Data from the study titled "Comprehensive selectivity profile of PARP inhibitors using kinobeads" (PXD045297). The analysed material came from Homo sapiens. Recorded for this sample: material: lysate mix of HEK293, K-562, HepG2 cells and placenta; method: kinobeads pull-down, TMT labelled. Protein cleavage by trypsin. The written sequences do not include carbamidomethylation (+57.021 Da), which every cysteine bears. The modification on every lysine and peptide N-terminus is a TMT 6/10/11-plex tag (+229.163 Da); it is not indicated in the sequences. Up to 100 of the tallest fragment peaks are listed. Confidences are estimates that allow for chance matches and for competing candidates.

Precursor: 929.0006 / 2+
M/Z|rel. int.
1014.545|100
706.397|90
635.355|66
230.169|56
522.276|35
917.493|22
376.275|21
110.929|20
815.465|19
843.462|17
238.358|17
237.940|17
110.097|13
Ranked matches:
- YELAHPPEEWK (99%)
Mods: only the fixed ones
Formula: C82[13C]8H131N17[15N]2O23
Calculated monoisotopic mass: 1855.9874 Da
Precursor error: -0.4 ppm
Matched intensity: 86%
Bond coverage: 6 of 10
Protein: Focal adhesion kinase 1 (PTK2, Q05397)
Residues: 111-121
Taxon: Homo sapiens
Precursor neutral mass: 1855.987 Da
Order not shown by the fragments: Y1-E2, P7-W10
Peak annotations: [(230.169, "intact tag"), (376.275, "y_1"), (522.276, "b_2"), (635.355, "b_3"), (706.397, "b_4"), (815.465, "a_5"), (843.462, "b_5"), (917.493, "y_5"), (1014.545, "y_6")]